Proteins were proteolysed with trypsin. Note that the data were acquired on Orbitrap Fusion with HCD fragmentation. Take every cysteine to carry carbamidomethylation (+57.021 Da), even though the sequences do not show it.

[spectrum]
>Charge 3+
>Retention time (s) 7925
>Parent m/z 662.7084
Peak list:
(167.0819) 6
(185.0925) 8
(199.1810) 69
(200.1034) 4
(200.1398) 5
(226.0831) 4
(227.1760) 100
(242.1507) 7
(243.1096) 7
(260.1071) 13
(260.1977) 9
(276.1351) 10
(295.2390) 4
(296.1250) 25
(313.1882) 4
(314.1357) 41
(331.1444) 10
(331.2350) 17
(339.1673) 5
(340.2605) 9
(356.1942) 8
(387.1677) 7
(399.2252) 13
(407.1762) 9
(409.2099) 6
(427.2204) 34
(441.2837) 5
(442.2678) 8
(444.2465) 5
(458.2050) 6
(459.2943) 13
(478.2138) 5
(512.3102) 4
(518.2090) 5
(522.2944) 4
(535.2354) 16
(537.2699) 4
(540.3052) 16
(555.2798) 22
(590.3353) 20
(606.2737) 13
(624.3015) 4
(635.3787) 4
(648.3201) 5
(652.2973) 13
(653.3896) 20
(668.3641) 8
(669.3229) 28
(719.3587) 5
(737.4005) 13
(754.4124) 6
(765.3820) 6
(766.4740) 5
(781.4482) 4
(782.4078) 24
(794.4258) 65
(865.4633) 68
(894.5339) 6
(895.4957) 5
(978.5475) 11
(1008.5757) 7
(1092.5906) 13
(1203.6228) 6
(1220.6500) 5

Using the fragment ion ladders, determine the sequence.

The precursor m/z of 662.7084 at charge 3+ translates to a neutral mass of 1985.103 Da.

Reading from the C-terminal end, the y series starts at water plus a proton (19.018):
y2 260.1977: +241.1799 = tentatively K + L/I, order unknown
y3 331.2350: +71.0373 = A
y4 459.2943: +128.0593 = Q
y5 590.3353: +131.0410 = M
y6 737.4005: +147.0652 = F
y7 794.4258: +57.0253 = G
y8 865.4633: +71.0375 = A
y9 978.5475: +113.0842 = L/I
y10 1092.5906: +114.0431 = N
y11 1220.6500: +128.0594 = Q
Mass difference, last y ion to MH+: 765.46 = a stretch of undetermined residues

We read the b series from the N-terminus, starting from a proton (1.007):
b2 227.1760: +226.1687 = possibly L/I + L/I
b3 340.2605: +113.0845 = L/I
b? 653.3896: +313.1291 = a stretch of undetermined residues
b? 766.4740: +113.0844 = L/I
b? 894.5339: +128.0599 = Q
b? 1008.5757: +114.0418 = N

Combined: (226.1687 Da)L(313.1291 Da)LQNLAGFMQA(241.1799 Da). These steps give only the mass of each gap. Read L as L or I.

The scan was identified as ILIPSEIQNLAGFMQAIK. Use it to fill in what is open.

Gap 226.1687 -> IL (226.168)
Gap 313.1291 -> PSE (313.127)
Gap 241.1799 -> IK (241.179)
Calculated mass 1985.102 Da; observed 1985.103 Da.

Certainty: near certain
Fragment matches: y2 +IK (260.1977); y3 +A (331.2350); y4 +Q (459.2943); y5 +M (590.3353); y6 +F (737.4005); y7 +G (794.4258); y8 +A (865.4633); y9 +L (978.5475); y10 +N (1092.5906); y11 +Q (1220.6500); b2 +IL (227.1760); b3 +I (340.2605); b6 +PSE (653.3896); b7 +I (766.4740); b8 +Q (894.5339); b9 +N (1008.5757); y4-H2O (441.2837); y4-NH3 (442.2678); y11-NH3 (1203.6228); b6-H2O (635.3787); a2 (199.1810); int. PS-H2O (167.0819); int. PS (185.0925); int. QA (200.1034); int. IQ (242.1507); int. QN (243.1096); int. MQ (260.1071); int. AGF (276.1351); int. PSE-H2O (296.1250); int. QAI (313.1882); int. PSE (314.1357); int. MQA (331.1444); int. IQN (356.1942); int. FMQ (407.1762); int. IPSE (427.2204); int. FMQA (478.2138); int. PSEIQ (555.2798); int. PSEIQN (669.3229)